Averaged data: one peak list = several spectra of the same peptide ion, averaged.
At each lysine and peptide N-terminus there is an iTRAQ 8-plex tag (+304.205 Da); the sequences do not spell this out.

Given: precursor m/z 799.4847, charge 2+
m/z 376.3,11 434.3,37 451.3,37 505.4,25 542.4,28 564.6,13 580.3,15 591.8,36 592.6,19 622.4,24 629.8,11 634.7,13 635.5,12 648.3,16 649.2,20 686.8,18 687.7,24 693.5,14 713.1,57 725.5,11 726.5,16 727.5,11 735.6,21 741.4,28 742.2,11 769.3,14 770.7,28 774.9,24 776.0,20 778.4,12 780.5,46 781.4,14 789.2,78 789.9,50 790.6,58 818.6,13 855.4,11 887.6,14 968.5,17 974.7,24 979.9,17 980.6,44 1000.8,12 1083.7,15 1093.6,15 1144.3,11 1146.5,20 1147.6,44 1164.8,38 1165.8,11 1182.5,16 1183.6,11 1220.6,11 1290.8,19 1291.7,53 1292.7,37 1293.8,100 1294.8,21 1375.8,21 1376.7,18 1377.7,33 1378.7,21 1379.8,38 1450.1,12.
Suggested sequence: EAISLSLEK (confidence 0.99)
Chemical formula: C57[13C]14H124N16[15N]2O22
Monoisotopic mass: 1596.9548 Da
Cleavages seen: 7 of 8
Organism: Arabidopsis thaliana
Order not fixed by the main ion series: S4-L5
Assigned peaks: 451.3 y1, 580.3 y2, 693.5 y3, 780.5 y4, 980.6 y6, 1093.6 y7, 1164.8 y8, 434.3 b1, 505.4 b2, 818.6 b5, 1147.6 b8, 887.6 b6-H2O, 1000.8 b7-H2O, 790.6 parent-H2O^2, 781.4 y4 M+1, 1165.8 y8 M+1

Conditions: The sample was sourced from Arabidopsis thaliana. Ions fragmented via CID. Fragment tolerance: 0.5 m/z.